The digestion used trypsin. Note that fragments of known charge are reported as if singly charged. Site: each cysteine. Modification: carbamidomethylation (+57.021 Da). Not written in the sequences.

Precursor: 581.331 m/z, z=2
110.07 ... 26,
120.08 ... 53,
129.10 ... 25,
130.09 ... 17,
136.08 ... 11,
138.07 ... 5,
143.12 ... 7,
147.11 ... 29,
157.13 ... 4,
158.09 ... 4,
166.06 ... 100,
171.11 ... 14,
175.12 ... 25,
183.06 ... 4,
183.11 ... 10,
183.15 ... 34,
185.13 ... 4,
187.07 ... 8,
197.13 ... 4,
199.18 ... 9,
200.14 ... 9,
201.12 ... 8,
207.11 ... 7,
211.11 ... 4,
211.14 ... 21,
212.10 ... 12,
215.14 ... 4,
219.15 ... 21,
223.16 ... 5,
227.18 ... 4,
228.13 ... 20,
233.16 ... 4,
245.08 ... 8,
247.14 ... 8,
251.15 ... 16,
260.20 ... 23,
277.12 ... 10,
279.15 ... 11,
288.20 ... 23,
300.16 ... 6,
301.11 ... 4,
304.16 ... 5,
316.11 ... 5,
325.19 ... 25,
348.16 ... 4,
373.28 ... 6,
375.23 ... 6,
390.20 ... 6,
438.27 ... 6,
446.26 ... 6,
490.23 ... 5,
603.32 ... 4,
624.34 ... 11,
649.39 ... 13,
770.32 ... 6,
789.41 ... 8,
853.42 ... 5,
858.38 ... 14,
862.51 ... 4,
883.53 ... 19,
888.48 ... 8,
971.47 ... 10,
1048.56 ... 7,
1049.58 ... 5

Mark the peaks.
immonium F 120.08 | y1-H2O 129.10 | y1-NH3 130.09 | a2 143.12 | y1 147.11 | b2 171.11 | y2 260.20 | b3 300.16 | int GEN 301.11 | y3 373.28 | int FEI 390.20 | int ENVF 490.23 | y5 649.39 | y7 862.51 | y9 1048.56

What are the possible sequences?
{"IGENVFEIIK": 0.99}

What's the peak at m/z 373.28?
m/z 373.28 is y3: the last 3 residues (IIK), charge 1+.

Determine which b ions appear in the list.
b2 and b3.